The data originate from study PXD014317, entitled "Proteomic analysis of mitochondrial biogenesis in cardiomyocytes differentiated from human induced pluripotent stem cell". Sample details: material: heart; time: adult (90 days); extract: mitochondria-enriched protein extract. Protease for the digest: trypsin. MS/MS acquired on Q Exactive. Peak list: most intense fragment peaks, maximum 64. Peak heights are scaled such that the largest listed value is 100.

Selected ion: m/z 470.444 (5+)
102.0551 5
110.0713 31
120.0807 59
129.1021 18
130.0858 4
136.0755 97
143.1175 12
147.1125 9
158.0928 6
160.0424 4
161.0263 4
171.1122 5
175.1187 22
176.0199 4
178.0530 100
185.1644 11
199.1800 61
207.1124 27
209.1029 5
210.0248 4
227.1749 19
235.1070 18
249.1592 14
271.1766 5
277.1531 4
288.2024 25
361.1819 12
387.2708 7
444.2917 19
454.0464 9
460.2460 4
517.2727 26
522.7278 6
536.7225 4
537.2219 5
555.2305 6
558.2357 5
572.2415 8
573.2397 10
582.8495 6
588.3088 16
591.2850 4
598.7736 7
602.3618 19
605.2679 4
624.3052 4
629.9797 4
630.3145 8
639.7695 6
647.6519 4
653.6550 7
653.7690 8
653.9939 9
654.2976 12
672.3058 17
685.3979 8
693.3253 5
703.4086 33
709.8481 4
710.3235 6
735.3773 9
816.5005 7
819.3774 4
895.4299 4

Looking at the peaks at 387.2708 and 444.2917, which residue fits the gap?
The step is 57.0209; glycine (G) has residue mass 57.0215 and matches it.

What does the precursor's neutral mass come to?
The expression (m/z − 1.00728) × 5 evaluates to 2347.184 Da.

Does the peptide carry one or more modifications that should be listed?
Yes, the peptide bears carbamidomethylation on C9.

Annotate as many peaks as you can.
imm H = 110.0713, imm Y = 136.0755, internal AV-CO = 143.1175, y1-NH3 = 158.0928, internal AV = 171.1122, y1 = 175.1187, a2 = 199.1800, internal YA-CO = 207.1124, internal HA = 209.1029, b2 = 227.1749, internal YA = 235.1070, internal LY-CO = 249.1592, y2-NH3 = 271.1766, internal LY = 277.1531, y2 = 288.2024, y3 = 387.2708, y4 = 444.2917, y6 = 602.3618, y17+++ = 629.9797, y17+++ M+1 = 630.3145, y18+++ = 653.6550, y18+++ M+1 = 653.9939, y7-H2O = 685.3979, y7 = 703.4086, y13-H2O++ = 709.8481

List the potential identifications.
LLYAVNTHC[Carbamidomethyl]HADHITGTGVLR, 0.99